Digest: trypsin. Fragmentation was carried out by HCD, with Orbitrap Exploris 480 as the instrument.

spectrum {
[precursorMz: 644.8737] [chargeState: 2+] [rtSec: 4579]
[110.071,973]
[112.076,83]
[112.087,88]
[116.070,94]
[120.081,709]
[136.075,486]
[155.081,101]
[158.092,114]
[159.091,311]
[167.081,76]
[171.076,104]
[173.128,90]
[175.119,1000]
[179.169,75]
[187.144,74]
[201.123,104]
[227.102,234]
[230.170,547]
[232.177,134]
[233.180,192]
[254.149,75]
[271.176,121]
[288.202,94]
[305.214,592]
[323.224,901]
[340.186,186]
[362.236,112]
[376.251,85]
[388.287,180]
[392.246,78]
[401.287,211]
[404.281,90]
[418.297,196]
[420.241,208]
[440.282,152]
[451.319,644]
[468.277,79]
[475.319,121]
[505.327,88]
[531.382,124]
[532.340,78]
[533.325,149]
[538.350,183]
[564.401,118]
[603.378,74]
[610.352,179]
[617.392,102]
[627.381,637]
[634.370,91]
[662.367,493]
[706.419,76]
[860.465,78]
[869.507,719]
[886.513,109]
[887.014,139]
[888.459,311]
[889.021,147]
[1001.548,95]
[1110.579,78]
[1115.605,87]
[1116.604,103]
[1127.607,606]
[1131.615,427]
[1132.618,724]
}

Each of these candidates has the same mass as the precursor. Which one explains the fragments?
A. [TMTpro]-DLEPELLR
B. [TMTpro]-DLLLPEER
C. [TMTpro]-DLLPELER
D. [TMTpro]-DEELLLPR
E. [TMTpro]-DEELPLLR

Candidate A: [TMTpro]-DLEPELLR. Ion types: b and y; matched: 10 for A, 4 for B, 4 for C, 3 for D and 7 for E.

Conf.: very strong
Explained peaks:
m/z 175.119: y1
m/z 869.507: y7
m/z 627.381: y5
m/z 305.214: tag ion
m/z 662.367: b3
m/z 888.459: b5
m/z 401.287: y3
m/z 420.241: b1
m/z 340.186: internal LEP
m/z 610.352: y5-NH3
m/z 533.325: b2
m/z 271.176: y2-NH3
m/z 158.092: y1-NH3
m/z 1001.548: b6
m/z 288.202: y2
m/z 634.370: a3
m/z 505.327: a2
m/z 112.087: R-NH3 immonium
m/z 860.465: a5
m/z 392.246: a1